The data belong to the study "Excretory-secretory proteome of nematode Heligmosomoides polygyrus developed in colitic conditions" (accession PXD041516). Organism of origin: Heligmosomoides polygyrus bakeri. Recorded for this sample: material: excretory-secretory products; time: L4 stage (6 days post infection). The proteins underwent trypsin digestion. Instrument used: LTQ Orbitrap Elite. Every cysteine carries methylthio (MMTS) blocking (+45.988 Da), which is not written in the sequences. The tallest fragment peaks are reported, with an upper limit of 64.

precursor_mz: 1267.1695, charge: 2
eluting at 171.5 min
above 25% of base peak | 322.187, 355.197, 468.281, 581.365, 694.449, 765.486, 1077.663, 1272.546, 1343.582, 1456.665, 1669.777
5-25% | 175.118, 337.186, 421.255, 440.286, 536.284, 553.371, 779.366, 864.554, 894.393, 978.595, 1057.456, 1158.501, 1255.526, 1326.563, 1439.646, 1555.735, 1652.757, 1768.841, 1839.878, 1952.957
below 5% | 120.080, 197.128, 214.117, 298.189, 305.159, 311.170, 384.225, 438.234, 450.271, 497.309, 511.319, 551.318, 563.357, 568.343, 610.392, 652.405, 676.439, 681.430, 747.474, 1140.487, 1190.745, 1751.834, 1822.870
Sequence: [+26.0157]-LGTGLLLAVNVLANTYDNEDVFR
Estimated probability: 90%
Also possible: none in contention
Modified residues: an acetaldehyde adduct on the N-terminus; Monoisotopic mass: 2532.3224 Da; Intensity explained: 97%; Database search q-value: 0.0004; Source protein: GLOBIN domain-containing protein (HPBE_LOCUS14590, A0A183G0G6); Taxon: Heligmosomoides polygyrus; Neutral mass: 2532.324 Da; Residues whose order the peaks leave open: L1-G2, T3-G4, N18-E19
Peak assignments: imm F 120.08 | y1 175.12 | b2 197.13 | internal VN 214.12 | y2-NH3 305.16 | y2 322.19 | b4-H2O 337.19 | b4 355.20 | internal AVNV 384.23 | y3 421.26 | a5 440.29 | b5-H2O 450.27 | b5 468.28 | y4 536.28 | a6 553.37 | b6-H2O 563.36 | b6 581.37 | b7-H2O 676.44 | b7 694.45 | b8-H2O 747.47 | b8 765.49 | y6 779.37 | b9 864.55 | y7 894.39 | b10 978.60 | y8 1057.46 | b11 1077.66 | y9-H2O 1140.49 | y9 1158.50 | b12 1190.75 | y10-NH3 1255.53 | y10 1272.55 | y11-NH3 1326.56 | y11 1343.58 | y12-NH3 1439.65 | y12 1456.67 | y13 1555.74 | y14-NH3 1652.76 | y14 1669.78 | y15-NH3 1751.83 | y15 1768.84 | y16-NH3 1822.87 | y16 1839.88 | y17 1952.96